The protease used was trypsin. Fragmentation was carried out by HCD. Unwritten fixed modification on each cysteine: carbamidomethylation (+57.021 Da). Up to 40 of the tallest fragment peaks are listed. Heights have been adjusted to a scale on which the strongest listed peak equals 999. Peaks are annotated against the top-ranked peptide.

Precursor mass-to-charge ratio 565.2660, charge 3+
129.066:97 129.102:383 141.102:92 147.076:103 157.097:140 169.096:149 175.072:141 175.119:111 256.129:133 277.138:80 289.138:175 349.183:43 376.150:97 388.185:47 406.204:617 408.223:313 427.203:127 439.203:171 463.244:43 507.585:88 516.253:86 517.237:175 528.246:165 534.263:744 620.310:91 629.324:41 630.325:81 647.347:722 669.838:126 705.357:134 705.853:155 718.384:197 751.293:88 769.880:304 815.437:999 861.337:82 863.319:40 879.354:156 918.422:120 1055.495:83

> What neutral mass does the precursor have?
1692.776 Da, calculated as (m/z − 1.00728) × 3.

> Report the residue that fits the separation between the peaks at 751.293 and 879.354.
The gap amounts to 128.061; the matching residue is glutamine (Q) at residue mass 128.059.

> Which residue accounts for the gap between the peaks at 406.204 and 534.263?
Gap: 128.059 | Match: glutamine (Q) | Residue mass: 128.059

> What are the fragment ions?
| m/z | ion |
|---|---|
| 175.119 | y(1) |
| 349.183 | y(3) |
| 406.204 | y(4) |
| 534.263 | y(5) |
| 647.347 | y(6) |
| 718.384 | y(7) |
| 815.437 | y(8) |
| 408.223 | y(8) 2+ |
| 175.072 | b(2) |
| 388.185 | b(4) |
| 751.293 | b(7) |
| 879.354 | b(8) |
| 516.253 | y(5)-H2O |
| 517.237 | y(5)-NH3 |
| 630.325 | y(6)-NH3 |
| 463.244 | y(9)-H2O 2+ |
| 256.129 | b(3)-H2O |
| 861.337 | b(8)-H2O |
| 147.076 | a(2) |
| 141.102 | int. PA-CO |
| 169.096 | int. PA |

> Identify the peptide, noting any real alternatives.
SSVNSM[Oxidation]EQPALQGSSR
Match probability: 0.99